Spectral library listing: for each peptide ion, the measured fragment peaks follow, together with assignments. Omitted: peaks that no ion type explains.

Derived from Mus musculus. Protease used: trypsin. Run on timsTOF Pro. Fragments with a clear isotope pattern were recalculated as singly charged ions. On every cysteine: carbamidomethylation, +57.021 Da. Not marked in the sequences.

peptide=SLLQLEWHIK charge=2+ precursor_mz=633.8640
  201.125[3] b2
  242.148[8] LQ internal
  260.196[3] y2
  314.205[10] b3
  324.143[10] WH internal
  355.231[3] LLQ internal
  397.254[18] y3
  437.228[9] WHI internal
  442.265[7] b4
  453.186[14] EWH internal
  468.256[8] y7-H2O(2+)
  484.276[5] LQLE internal
  527.354[3] a5
  555.346[4] b5
  566.272[30] LEWH internal
  583.333[43] y4
  684.391[5] b6
  712.377[62] y5
  825.459[100] y6
  935.509[7] y7-H2O
  936.492[58] y7-NH3
  953.518[76] y7
  1007.527[5] b8
  1066.601[71] y8
  1179.689[4] y9
  1266.721[25] prec
Estimated probability: 99%

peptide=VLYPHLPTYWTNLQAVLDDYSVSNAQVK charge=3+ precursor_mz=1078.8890
  374.238[4] y3
  445.276[6] y4
  559.318[8] y5
  646.351[31] y6
  723.417[6] b6
  745.420[13] y7
  832.450[17] y8
  995.516[8] y9
  1110.540[10] y10
  1225.561[11] y11
  1270.654[3] b10
  1338.650[13] y12
  1371.703[3] b11
  1467.733[4] b12-H2O
  1485.747[7] b12
  1598.838[11] b13
  1636.815[5] y15
  1709.854[4] b14-NH3
  1726.894[18] b14
  1780.916[5] b15-NH3
  1797.930[48] b15
  1869.005[6] a16
  1879.978[7] b16-NH3
  1896.999[39] b16
  2010.081[26] b17
  2240.130[13] b19
  2403.198[10] b20
  2589.298[5] b22
  2861.401[3] b25
  3234.643[100] prec
Estimated probability: 99%

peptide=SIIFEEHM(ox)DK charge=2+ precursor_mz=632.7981
  201.121[7] b2
  314.209[15] b3
  546.229[18] y4
  590.328[11] b5
  675.276[29] y5
  740.319[7] y6-CH4SO
  786.304[7] y6-H2O
  804.319[41] y6
  887.387[52] y7-CH4SO
  933.372[9] y7-H2O
  951.383[100] y7
  1000.469[24] y8-CH4SO
  1064.470[57] y8
  1177.545[8] y9
Estimated probability: 99%